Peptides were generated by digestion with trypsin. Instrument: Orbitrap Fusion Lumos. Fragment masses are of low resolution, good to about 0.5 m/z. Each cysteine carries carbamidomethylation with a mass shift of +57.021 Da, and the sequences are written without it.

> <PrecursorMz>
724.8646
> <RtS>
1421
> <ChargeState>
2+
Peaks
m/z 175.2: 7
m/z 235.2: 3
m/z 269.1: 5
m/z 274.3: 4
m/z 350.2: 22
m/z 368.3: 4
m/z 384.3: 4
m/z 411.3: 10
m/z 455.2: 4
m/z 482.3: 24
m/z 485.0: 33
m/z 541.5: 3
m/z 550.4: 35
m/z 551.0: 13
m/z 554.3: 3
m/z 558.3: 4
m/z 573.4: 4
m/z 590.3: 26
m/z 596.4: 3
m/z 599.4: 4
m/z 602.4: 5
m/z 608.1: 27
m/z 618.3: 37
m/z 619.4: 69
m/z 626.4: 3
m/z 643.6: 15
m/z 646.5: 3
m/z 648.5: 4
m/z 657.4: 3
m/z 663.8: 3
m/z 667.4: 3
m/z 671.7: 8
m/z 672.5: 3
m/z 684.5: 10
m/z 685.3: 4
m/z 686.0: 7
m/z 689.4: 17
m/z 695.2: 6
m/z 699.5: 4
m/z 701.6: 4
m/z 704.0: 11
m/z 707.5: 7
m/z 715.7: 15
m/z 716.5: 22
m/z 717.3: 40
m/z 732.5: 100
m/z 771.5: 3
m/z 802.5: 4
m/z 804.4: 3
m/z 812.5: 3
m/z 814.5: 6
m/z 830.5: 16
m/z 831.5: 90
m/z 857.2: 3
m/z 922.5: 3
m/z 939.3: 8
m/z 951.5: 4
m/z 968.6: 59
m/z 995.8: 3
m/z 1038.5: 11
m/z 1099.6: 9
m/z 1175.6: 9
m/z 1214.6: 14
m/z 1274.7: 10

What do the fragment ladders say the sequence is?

Taking the precursor at m/z 724.8646 with its charge of 2+, we get a neutral mass of 1447.715 Da.

Series: y; read from: C-terminus; start: water plus a proton (19.018):
y1 175.2: +156.2 = R
y2 274.3: +99.1 = V
y3 411.3: +137.0 = H
y4 482.3: +71.0 = A
y5 619.4: +137.1 = H
y6 732.5: +113.1 = L/I
y7 831.5: +99.0 = V
y8 968.6: +137.1 = H
y9 1099.6: +131.0 = M
y10 1214.6: +115.0 = D
Remaining mass between the last y ion and MH+: 234.1 = a gap consistent with A + Y, or F + S, or H + P, or M(+15.99) + S

b-ion ladder, read starting at the N-terminus, from a single proton (1.007):
b2 235.2: +234.2 = a gap consistent with A + Y, or F + S, or H + P, or M(+15.99) + S
b3 350.2: +115.0 = D
b5 618.3: +268.1 = a gap consistent with H + M
b6 717.3: +99.0 = V
b7 830.5: +113.2 = L/I
b9 1038.5: +208.0 = a gap consistent with A + H
b10 1175.6: +137.1 = H
b11 1274.7: +99.1 = V
MH+ less water exceeds the last b ion by 156.0, corresponding to R

Partial sequence: [234.2]DMHVLHAHVR. Each L may be isoleucine.

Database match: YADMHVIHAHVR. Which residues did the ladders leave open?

234.2 Da is YA, whose residues add up to 234.100.
Total: 1447.714 Da calculated, 1447.715 Da from the precursor.

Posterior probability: 0.99
Fragment assignments: y1 (175.2) | y2 (274.3) | y3 (411.3) | y4 (482.3) | y5 (619.4) | y6 (732.5) | y7 (831.5) | y8 (968.6) | y8++ (485.0) | y9 (1099.6) | y9++ (550.4) | y10 (1214.6) | y10++ (608.1) | y11++ (643.6) | b2 (235.2) | b3 (350.2) | b5 (618.3) | b6 (717.3) | b7 (830.5) | b9 (1038.5) | b10 (1175.6) | b11 (1274.7) | y5-NH3 (602.4) | y7-NH3 (814.5) | y8-NH3 (951.5) | b7-H2O (812.5) | a5 (590.3) | a6 (689.4) | a7 (802.5) | prec-H2O++ (715.7)